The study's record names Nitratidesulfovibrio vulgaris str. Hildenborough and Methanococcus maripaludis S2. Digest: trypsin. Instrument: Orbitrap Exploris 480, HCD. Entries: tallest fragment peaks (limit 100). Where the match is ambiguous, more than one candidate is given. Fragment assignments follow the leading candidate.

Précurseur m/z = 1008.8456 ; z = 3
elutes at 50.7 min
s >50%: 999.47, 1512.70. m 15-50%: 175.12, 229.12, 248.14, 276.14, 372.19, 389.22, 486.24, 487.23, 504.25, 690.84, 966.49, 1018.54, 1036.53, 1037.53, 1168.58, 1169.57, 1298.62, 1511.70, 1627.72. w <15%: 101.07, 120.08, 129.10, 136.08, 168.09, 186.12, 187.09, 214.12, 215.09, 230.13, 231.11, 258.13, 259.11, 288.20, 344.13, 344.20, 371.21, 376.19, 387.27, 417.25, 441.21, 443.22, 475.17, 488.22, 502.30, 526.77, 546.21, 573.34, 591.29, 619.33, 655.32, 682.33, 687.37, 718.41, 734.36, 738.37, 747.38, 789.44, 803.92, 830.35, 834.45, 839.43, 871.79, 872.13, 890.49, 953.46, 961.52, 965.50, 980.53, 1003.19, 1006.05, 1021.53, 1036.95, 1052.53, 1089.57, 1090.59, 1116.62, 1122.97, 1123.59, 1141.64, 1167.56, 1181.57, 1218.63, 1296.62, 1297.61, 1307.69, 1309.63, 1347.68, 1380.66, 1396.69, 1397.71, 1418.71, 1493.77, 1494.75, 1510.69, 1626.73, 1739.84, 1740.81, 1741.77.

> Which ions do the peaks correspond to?
* 175.12 = y1 +R
* 417.25 = y3 +LE
* 619.33 = y5 +MA
* 718.41 = y6 +V
* 789.44 = y7 +A
* 890.49 = y8 +T
* 961.52 = y9 +A
* 1018.54 = y10 +G
* 1089.57 = y11 +A
* 1218.63 = y12 +E
* 1347.68 = y13 +E
* 1418.71 = y14 +A
* 1036.53 = y20++
* 738.37 = b7
* 953.46 = b9 +TN
* 1052.53 = b10 +V
* 526.77 = b10++
* 1181.57 = b11 +E
* 591.29 = b11++
* 1309.63 = b12 +Q
* 655.32 = b12++
* 1380.66 = b13 +A
* 690.84 = b13++
* 1493.77 = b14 +L
* 747.38 = b14++
* 803.92 = b15++ +I
* 839.43 = b16++ +A
* 682.33 = b13-NH3++
* 1003.19 = precursor-NH3+++
* 443.22 = internal IAEE
* 101.07 = imm Q

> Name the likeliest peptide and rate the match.
1. HGVVMDVTNVEQALIAEEAGATAVMALER - 0.99

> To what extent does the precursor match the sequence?
m/z (calc) = 1008.8425; error = +3.1 ppm.

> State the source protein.
Pyridoxal 5'-phosphate synthase subunit PdxS (pdxS, Q6M115, Methanococcus maripaludis), residues 19 to 47.

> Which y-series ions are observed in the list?
y1, y3, y5, y6, y7, y8, y9, y10, y11, y12, y13, y14 and y20.